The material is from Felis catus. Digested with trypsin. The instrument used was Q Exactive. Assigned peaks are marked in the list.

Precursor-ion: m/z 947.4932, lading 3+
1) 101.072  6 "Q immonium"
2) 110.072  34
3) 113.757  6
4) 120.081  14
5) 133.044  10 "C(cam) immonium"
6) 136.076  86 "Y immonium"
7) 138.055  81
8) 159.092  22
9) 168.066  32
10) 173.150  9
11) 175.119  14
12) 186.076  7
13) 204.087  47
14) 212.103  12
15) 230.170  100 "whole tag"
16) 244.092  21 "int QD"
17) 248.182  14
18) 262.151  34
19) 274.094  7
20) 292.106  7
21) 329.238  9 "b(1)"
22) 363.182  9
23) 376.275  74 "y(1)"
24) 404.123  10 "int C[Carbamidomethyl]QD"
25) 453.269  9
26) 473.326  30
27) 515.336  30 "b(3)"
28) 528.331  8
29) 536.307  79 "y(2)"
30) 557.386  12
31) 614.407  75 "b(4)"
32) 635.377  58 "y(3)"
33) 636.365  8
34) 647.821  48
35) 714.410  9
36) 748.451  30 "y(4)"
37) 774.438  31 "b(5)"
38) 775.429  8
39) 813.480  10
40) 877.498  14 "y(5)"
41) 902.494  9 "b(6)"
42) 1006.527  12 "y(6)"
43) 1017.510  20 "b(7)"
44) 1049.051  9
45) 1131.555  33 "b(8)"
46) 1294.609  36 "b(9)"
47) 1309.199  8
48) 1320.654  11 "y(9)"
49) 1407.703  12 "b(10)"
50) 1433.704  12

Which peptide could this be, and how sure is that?
[TMT6plex]-VSVVC[Carbamidomethyl]QDNYIIQDAEEIVC[Carbamidomethyl]K[TMT6plex]
How sure: 99%
Other possibilities: nothing close

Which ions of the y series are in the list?
y1, y2, y3, y4, y5, y6 and y9.